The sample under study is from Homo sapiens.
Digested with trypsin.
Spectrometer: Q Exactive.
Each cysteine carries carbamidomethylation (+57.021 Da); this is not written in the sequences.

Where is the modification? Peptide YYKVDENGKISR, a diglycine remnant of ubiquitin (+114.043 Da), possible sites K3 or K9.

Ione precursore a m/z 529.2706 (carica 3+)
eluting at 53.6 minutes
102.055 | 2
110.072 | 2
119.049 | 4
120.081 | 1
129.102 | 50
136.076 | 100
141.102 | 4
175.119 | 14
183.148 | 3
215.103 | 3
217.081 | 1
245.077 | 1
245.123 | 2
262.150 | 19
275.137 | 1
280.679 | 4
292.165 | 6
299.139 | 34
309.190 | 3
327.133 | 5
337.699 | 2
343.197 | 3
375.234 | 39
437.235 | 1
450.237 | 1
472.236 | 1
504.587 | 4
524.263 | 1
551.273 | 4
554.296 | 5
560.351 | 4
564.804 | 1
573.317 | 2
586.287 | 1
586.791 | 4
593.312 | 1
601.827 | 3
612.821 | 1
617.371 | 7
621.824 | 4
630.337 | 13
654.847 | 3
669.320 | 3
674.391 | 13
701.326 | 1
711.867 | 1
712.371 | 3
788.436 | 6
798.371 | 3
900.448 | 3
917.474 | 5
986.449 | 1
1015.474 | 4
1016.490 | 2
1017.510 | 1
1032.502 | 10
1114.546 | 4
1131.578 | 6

The position is K9, as in YYKVDENGK[+114.0429]ISR. Take y4 at 617.371, y8 at 1032.502 and y9 at 1131.578: this evidence fits K9 and not K3.

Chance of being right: 99%
Explained peaks: imm Y 136.076; y3 375.234; a2 299.139; y2 262.150; y1 175.119; y5 674.391; y10^2+ 630.337; y8 1032.502; y4 617.371; internal YK 292.165; y9 1131.578; y6 788.436; y7 917.474; b4 554.296; b2 327.133; y9-NH3 1114.546; y8-NH3 1015.474; y10-NH3^2+ 621.824; y7-NH3 900.448; y4^2+ 309.190; b5 669.320; internal KVD 343.197; b6 798.371; internal VD 215.103; imm E 102.055; y5^2+ 337.699; y2-NH3 245.123; y11^2+ 711.867; internal DE 245.077; y7-H2O^2+ 450.237; internal KVDE 472.236; internal DE-CO 217.081